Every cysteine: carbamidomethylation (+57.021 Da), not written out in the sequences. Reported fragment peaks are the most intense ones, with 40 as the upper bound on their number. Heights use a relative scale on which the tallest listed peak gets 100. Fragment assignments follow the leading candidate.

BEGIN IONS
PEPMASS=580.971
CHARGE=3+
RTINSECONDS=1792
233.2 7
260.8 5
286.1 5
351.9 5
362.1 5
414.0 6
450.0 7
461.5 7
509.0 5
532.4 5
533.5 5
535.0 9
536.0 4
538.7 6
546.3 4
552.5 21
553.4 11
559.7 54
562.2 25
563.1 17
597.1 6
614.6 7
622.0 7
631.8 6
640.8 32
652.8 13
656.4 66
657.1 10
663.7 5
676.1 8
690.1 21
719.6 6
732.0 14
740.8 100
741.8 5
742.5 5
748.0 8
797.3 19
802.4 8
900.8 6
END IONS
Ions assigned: a2 (233.2), b3 (362.1), y11(2+) (640.8), y12(2+) (690.1), y13-H2O(2+) (732.0), y13(2+) (740.8), y14(2+) (797.3)
Proposed peptide: M[+15.9949]ITVSNVSLQFSDRK (confidence 90%)
Mods: oxidation on M1 | Intensity explained: 35% | Backbone bonds with an ion: 4 of 14 | Source protein: ATPase subunit of ABC transporter with duplicated ATPase domains (C8U37_1239, A0A2T5IBQ4) | Residues: 1-15 | Organism: Trichococcus patagoniensis

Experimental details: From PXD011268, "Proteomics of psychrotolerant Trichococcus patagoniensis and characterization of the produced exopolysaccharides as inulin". The biological material was derived from Trichococcus patagoniensis. Experimental condition: strain: DSM 18806T; material: cells; treatment: growth at 30 °C; extract: French press lysate, in-gel tryptic digest; fraction: gel slice a. The peptides come from proteins digested with trypsin. Run on LTQ Orbitrap, fragmented with CID. Expect fragment mass errors of up to 0.5 m/z.